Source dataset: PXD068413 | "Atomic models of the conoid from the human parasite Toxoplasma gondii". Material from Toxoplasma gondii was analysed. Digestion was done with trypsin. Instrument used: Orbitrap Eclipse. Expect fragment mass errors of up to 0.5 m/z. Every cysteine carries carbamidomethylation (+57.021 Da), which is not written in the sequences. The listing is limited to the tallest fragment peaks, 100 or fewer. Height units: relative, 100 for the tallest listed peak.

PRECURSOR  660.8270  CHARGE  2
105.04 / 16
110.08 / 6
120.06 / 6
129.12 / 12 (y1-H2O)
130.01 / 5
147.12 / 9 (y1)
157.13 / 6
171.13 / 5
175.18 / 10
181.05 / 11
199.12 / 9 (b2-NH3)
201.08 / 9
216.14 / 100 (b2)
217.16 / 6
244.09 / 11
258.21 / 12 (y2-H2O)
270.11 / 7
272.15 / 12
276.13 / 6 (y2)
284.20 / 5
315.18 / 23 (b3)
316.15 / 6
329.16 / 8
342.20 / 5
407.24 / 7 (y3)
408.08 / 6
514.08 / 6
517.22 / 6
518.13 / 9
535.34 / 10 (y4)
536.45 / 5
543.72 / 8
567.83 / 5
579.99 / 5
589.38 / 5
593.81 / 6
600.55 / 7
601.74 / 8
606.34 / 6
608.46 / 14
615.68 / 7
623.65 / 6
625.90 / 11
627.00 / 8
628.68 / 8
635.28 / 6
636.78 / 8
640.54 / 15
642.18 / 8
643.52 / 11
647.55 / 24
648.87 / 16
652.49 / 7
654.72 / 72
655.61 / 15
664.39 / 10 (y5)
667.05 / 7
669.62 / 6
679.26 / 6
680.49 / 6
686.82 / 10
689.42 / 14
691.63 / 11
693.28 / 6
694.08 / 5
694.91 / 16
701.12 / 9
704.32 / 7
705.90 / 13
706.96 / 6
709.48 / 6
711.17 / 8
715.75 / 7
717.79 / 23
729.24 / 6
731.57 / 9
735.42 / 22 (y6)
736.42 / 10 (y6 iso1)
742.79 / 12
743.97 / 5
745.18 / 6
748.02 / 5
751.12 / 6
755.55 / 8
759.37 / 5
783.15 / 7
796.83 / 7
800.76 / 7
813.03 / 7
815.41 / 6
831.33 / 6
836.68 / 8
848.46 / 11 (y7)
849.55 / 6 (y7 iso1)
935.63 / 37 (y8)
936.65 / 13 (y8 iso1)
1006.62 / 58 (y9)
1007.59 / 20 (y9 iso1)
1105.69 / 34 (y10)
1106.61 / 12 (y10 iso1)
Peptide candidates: {"SQVASLAEQMEK": "secure, 99%"}
Mods: none; Calculated mass: 1319.6391 Da; Precursor mass error: +0.3 ppm; Share of listed intensity explained: 37%; Cleavages seen: 10 of 11; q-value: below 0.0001; Organism: Toxoplasma gondii; Observed mass: 1319.639 Da; Residues whose order the peaks leave open: S1-Q2